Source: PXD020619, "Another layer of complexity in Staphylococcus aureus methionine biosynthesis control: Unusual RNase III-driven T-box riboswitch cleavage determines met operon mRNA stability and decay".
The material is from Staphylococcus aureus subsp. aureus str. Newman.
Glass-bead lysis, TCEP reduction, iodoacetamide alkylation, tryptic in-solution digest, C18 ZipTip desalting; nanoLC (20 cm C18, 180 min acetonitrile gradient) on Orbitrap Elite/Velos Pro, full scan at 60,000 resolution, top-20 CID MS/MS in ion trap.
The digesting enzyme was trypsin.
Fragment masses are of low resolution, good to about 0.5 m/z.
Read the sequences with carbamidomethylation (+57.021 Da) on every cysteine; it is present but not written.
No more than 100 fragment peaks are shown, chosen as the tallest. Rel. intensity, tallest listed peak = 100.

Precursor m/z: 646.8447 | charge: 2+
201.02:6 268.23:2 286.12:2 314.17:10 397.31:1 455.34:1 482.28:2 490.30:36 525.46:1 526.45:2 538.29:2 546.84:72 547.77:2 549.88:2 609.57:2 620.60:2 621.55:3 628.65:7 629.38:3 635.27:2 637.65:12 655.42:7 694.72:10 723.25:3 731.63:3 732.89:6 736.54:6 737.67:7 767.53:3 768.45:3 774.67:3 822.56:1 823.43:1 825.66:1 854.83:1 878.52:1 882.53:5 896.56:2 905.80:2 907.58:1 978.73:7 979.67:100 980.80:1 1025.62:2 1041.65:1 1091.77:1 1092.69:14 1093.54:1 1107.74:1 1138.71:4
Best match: AELPNLEEELK[+8.0142], 50% or AELPNIEEELK[+8.0142], 50%
The sequence fits with Ile and with Leu.
Assigned peaks (top candidate): b2 (201.02); b3 (314.17); y8++ (490.30); y9++ (546.84); b6-H2O (620.60); b6-NH3 (621.55); parent-H2O++ (637.65); y5 (655.42); b7 (767.53); y6 (768.45); y7 (882.53); b8 (896.56); y8 (979.67); y8 M+1 (980.80); b9 (1025.62); y9 (1092.69); y9 M+1 (1093.54); b10 (1138.71)